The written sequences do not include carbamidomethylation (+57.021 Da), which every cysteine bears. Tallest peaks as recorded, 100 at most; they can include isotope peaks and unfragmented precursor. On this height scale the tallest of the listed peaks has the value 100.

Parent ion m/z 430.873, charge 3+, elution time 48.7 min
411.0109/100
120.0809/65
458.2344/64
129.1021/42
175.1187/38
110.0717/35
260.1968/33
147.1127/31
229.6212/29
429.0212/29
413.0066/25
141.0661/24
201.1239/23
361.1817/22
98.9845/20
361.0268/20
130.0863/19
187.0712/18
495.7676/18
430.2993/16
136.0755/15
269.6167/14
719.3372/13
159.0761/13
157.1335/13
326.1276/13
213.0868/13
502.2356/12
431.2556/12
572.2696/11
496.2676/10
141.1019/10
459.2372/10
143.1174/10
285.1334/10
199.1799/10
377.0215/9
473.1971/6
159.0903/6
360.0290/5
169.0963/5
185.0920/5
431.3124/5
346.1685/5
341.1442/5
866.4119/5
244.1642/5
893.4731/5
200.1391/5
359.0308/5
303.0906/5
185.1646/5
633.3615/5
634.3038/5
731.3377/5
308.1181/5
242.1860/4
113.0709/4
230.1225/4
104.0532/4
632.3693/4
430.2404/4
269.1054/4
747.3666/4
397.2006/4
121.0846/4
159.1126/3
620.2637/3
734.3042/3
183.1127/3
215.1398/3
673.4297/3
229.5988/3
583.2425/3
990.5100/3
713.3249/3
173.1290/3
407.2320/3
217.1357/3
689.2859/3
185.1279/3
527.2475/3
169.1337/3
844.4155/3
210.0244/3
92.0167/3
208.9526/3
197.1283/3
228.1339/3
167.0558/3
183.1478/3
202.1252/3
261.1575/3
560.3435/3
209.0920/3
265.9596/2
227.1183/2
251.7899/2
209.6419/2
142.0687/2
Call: VGMHFFNPADR
Match probability: 0.99
Calculated monoisotopic mass: 1289.5975 Da | Cleavages seen: 7 of 10 | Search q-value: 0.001 | Measured neutral mass: 1289.597 Da | Peptide ends: one end was not made by the enzyme | Stretches of unproven order: V1-M3, A9-D10
Fragment ions:
m/z 120.0809: imm. F
m/z 458.2344: y4
m/z 129.1021: a2
m/z 175.1187: y1
m/z 110.0717: imm. H
m/z 229.6212: y4^2
m/z 361.1817: y3
m/z 719.3372: b6
m/z 326.1276: int GMH
m/z 502.2356: y8^2
m/z 572.2696: b5
m/z 459.2372: y4 isotope
m/z 473.1971: int GMHF
m/z 866.4119: y7
m/z 230.1225: y4^2 isotope
m/z 104.0532: imm. M
m/z 121.0846: imm. F isotope

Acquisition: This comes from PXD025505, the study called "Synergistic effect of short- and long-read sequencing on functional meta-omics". The sample: organism: human gut metagenome; material: feces; clinical group: healthy; extract: protein fraction from sequential DNA/RNA/protein extraction, in-gel tryptic digest. Cleaved with trypsin. MS used: Q Exactive HF.